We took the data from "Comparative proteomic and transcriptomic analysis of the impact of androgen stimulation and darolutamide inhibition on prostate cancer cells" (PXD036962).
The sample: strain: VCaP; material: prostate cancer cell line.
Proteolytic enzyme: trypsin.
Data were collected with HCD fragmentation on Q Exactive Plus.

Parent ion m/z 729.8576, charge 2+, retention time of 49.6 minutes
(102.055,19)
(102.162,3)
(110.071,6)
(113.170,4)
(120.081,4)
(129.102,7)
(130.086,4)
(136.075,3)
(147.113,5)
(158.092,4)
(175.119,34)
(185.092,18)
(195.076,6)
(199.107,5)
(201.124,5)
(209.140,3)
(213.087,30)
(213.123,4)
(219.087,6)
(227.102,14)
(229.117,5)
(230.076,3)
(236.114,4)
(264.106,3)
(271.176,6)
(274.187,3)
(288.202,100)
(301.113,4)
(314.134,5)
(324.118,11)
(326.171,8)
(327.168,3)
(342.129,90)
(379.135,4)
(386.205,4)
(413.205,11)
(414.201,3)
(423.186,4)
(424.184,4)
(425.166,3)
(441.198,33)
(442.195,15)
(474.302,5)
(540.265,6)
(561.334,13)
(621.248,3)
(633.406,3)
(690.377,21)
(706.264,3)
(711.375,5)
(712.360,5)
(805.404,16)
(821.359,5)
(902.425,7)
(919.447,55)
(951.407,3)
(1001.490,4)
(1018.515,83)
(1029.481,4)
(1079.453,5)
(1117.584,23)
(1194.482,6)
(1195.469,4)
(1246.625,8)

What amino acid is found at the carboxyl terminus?
Arginine [R].

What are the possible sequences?
- DPEVVNDESSLVR (confident)

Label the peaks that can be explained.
{"immonium E": 102.06, "y(1)-NH3": 158.09, "y(1)": 175.12, "a(2)": 185.09, "b(2)-H2O": 195.08, "internal PE-CO": 199.11, "internal SL": 201.12, "b(2)": 213.09, "internal PE": 227.10, "internal EV": 229.12, "internal ND": 230.08, "y(2)": 274.19, "a(3)": 314.13, "b(3)-H2O": 324.12, "internal PEV": 326.17, "b(3)": 342.13, "a(4)": 413.21, "b(4)-H2O": 423.19, "b(4)": 441.20, "y(4)": 474.30, "b(5)": 540.27, "y(5)": 561.33, "y(6)": 690.38, "y(7)": 805.40, "y(8)-NH3": 902.43, "y(8)": 919.45, "y(9)-NH3": 1001.49, "y(9)": 1018.52, "y(10)": 1117.58, "y(11)": 1246.63}

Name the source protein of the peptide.
Beta-secretase 2 (BACE2, Q9Y5Z0), residues 502 to 514.